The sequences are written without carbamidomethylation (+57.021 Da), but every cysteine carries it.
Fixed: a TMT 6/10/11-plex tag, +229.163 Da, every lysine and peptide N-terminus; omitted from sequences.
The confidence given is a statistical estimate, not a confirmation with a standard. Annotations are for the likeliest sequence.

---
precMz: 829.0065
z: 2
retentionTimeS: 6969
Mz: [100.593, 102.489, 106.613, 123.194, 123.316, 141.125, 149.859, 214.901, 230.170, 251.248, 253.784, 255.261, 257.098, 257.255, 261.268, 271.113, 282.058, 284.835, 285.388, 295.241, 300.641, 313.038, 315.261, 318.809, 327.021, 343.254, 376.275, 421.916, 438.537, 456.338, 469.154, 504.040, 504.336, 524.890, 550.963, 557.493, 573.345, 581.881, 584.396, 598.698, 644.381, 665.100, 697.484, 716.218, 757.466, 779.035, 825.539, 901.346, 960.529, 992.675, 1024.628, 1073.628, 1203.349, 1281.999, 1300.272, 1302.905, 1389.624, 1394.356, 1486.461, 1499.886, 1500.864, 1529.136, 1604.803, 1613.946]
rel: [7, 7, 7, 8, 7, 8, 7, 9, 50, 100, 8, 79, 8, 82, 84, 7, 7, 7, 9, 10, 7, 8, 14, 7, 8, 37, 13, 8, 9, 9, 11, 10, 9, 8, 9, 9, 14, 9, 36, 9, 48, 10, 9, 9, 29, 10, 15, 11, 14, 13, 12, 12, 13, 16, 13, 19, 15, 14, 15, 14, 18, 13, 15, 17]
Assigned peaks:
230.170  intact tag
343.254  b1
584.396  b3
825.539  b5
315.261  a1
960.529  y6
376.275  y1
1024.628  b7
504.336  y2
697.484  b4
456.338  b2
Peptide: LIQIQQAEQK [99%]
Chemical formula: C68[13C]8H131N17[15N]2O21
Calculated monoisotopic mass: 1655.9976 Da
Precursor error: +0.5 ppm
Bonds covered: 8 of 9
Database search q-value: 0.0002
Protein: Double-stranded RNA-binding protein Staufen (MGAL_10B023572, A0A8B6F9X6)
Measured neutral mass: 1655.998 Da

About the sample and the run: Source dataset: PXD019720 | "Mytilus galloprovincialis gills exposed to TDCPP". Species: Mytilus galloprovincialis. Conditions of this sample: run type: fraction series; material: gills; mixed conditions: control, solvent control (acetone) and TDCPP 10 µg/L at 7 and 28 days; extract: high pH reversed-phase peptide fraction; fraction: fraction 6. The digest was prepared with trypsin. These spectra were measured on LTQ Orbitrap Elite.